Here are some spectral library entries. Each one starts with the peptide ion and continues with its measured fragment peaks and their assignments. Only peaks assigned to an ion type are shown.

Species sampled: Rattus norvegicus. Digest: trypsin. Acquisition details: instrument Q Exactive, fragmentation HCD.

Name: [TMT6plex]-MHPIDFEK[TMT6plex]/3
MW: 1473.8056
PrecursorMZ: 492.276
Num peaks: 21
110.071 12 imm. H
120.081 4 imm. F
183.149 31 internal-PI-CO
211.144 4 internal-PI
230.170 27 cleaved tag
249.638 8 b2++
298.165 5 b3++
326.170 12 internal-PID
333.214 12 a1
361.210 48 b1
376.275 28 y1
412.219 9 b5++
470.273 26 a2
487.307 3 y2-H2O
498.269 100 b2
505.317 21 y2
652.385 24 y3
767.411 49 y4
823.437 2 b5
880.493 8 y5
977.546 1 y6
Reliability: 0.99

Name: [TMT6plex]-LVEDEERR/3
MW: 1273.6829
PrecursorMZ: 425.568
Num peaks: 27
102.055 35 imm. E
112.087 24 imm. R-NH3
158.092 9 y1-NH3
166.113 46 y2++
175.119 86 y1
230.170 86 cleaved tag
230.635 59 y3++
286.150 22 y4-H2O++
286.642 11 y4-NH3++
295.156 66 y4++
314.193 21 y2-NH3
315.259 33 a1
331.219 8 y2
343.254 100 b1
352.669 20 y5++
414.327 13 a2
442.322 56 b2
443.236 21 y3-NH3
466.724 22 y7++
543.371 9 a3
571.364 26 b3
572.278 17 y4-NH3
686.391 62 b4
687.306 18 y5-NH3
815.436 10 b5
816.348 19 y6-NH3
915.417 14 y7-NH3
Reliability: 0.99

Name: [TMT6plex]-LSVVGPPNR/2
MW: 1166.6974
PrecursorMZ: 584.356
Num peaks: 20
112.087 9 imm. R-NH3
158.092 9 y1-NH3
175.119 52 y1
230.170 100 cleaved tag
315.260 19 a1
343.254 26 b1
430.286 25 b2
466.242 19 y4-NH3
483.267 11 y4
501.360 11 a3
511.343 4 b3-H2O
523.263 15 y5-NH3
529.355 30 b3
540.290 15 y5
600.430 4 a4
628.422 23 b4
639.357 14 y6
685.444 56 b5
738.425 5 y7
825.456 33 y8
Reliability: 0.99